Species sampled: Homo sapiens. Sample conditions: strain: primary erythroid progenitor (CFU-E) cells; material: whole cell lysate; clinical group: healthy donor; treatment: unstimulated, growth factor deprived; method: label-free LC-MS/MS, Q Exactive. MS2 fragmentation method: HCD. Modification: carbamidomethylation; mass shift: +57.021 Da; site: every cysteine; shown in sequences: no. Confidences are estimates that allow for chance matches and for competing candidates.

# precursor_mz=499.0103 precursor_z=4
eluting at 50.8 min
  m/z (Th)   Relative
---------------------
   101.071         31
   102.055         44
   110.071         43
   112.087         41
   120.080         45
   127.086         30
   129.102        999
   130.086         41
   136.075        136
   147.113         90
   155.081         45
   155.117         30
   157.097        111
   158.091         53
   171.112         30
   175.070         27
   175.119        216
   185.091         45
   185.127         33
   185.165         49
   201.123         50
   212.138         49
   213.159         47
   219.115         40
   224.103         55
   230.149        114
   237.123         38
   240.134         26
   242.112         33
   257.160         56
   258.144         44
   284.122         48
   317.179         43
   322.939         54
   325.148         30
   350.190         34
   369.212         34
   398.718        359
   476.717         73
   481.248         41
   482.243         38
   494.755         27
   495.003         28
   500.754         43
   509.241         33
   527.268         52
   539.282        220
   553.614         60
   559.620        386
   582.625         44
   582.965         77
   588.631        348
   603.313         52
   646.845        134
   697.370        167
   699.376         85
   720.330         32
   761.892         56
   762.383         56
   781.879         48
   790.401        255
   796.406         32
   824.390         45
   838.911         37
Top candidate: TKSPGETSKPRPFAGGGYR
Reliability: 0.99
Mods: none | Theoretical neutral mass: 1992.0177 Da | Protein match: NSFL1 cofactor p47 (NSFL1C, Q9UNZ2) | Position in protein: 138-156 | Taxon: Homo sapiens | Observed mass: 1992.012 Da | Stretches of unproven order: T1-K2, S8-K9, P10-A14, G15-Y18
Fragment annotation: {"175.119": "y1 +R", "509.241": "y5", "539.282": "y10^2+", "646.845": "y12^2+ +SK", "697.370": "y13^2+ +T", "761.892": "y14^2+ +E", "790.401": "y15^2+ +G", "527.268": "y15^3+", "559.620": "y16^3+ +P", "588.631": "y17^3+ +S", "230.149": "b2 +TK", "317.179": "b3 +S", "158.091": "y1-NH3", "482.243": "y9-NH3^2+", "212.138": "b2-H2O", "494.755": "p-NH3^4+", "127.086": "internal-PG-CO", "155.081": "internal-PG", "157.097": "internal-SP-CO", "185.091": "internal-SP", "224.103": "internal-SPG-H2O", "242.112": "internal-SPG", "284.122": "internal-PGE", "102.055": "immonium E", "112.087": "immonium R-NH3", "120.080": "immonium F", "136.075": "immonium Y", "495.003": "p-NH3^4+ iso1"}